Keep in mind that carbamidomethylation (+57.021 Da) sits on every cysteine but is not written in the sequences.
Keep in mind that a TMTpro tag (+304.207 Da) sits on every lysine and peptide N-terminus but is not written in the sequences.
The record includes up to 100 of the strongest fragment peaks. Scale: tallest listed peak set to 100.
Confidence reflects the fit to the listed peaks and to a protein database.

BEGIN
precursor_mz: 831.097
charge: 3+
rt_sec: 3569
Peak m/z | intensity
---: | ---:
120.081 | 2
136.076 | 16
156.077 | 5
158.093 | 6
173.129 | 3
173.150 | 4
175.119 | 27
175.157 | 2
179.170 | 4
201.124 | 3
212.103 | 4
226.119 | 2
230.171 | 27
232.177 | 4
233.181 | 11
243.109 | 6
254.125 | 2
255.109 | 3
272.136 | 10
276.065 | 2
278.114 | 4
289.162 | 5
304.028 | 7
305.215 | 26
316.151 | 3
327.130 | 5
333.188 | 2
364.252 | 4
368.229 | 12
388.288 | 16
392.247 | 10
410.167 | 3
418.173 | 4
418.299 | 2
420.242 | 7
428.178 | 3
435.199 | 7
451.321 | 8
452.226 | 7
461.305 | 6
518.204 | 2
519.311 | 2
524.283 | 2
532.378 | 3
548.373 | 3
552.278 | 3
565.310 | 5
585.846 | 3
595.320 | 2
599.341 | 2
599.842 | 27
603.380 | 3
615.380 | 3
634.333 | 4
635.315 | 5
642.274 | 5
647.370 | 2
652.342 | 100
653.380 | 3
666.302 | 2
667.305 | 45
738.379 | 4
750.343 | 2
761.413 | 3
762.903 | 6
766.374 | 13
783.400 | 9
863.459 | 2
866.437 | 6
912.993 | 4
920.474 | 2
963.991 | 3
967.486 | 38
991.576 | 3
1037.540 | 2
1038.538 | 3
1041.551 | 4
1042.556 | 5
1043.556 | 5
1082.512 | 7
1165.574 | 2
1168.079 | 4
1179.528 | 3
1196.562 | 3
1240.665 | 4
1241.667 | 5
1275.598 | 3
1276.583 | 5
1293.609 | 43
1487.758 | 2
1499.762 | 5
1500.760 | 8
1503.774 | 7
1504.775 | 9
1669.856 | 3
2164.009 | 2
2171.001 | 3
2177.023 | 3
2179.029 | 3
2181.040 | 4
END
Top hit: SCDVKPNDTVDSLYNR
Assignment confidence: 99%
Elemental formula: C93[13C]14H173N25[15N]4O36S | Calculated monoisotopic mass: 2490.2670 Da | Backbone bonds with an ion: 14 of 15 | Precursor neutral mass: 2490.269 Da | Residues whose order the peaks leave open: V10-D11
Identified fragments:
652.342 y5+
667.305 b3+
1293.609 y11+
967.486 y8+
599.842 b5++
175.119 y1+
305.215 whole tag
136.076 Imm-Y
766.374 b4+
272.136 y2-NH3+
392.247 b1+
1082.512 y9+
452.226 y3+
435.199 y3-NH3+
762.903 b8++
158.093 y1-NH3+
866.437 y7+
565.310 y4+
289.162 y2+
635.315 y5-NH3+
1276.583 y11-NH3+
642.274 internal PNDTVD
327.130 internal PND
212.103 internal PN
278.114 internal YN
634.333 y5-H2O+
738.379 a4+
912.993 y13++
364.252 a1+
552.278 b2+
532.378 internal VK
1275.598 y11-H2O+
173.129 internal TV-CO
316.151 internal DTV
963.991 b12++
428.178 internal PNDT
1196.562 y10+
201.124 internal TV
1179.528 y10-NH3+
863.459 y12++
920.474 b11++
524.283 a2+
276.065 internal CD
750.343 y6-NH3+

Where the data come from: Taxonomy: Rattus norvegicus. Sample details: strain: Wistar (RjHan:WI), male; material: liver; fraction: 1. Peptides were generated by digestion with trypsin. Instrument and fragmentation method: Q Exactive HF, HCD.